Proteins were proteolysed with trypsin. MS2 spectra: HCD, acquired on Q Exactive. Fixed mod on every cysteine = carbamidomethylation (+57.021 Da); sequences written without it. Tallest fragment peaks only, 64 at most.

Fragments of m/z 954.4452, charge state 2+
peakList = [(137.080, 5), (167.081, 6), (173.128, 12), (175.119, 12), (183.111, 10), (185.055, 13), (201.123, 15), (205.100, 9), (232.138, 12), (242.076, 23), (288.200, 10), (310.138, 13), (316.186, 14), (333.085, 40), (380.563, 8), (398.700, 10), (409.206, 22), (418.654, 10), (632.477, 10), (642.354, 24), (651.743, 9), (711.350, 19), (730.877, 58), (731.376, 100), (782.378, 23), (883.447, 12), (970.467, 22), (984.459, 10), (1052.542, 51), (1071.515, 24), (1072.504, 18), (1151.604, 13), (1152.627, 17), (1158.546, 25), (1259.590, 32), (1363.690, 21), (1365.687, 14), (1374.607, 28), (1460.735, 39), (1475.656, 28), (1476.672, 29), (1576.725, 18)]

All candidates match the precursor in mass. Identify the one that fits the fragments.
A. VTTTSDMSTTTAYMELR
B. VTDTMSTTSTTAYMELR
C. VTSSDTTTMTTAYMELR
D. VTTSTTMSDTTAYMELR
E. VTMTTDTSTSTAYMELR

Answer: E, VTMTTDTSTSTAYMELR. Matched fragment ions of the b and y series: 6 for A, 7 for B, 6 for C, 6 for D and 13 for E.

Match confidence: 0.90
Identified fragments: 1259.590 y11; 1476.672 y13 13C; 1374.607 y12; 1475.656 y13; 1158.546 y10; 1071.515 y9; 782.378 y6; 970.467 y8; 711.350 y5; 1576.725 y14; 201.123 b2; 173.128 a2; 175.119 y1; 883.447 y7; 183.111 b2-18; 288.200 y2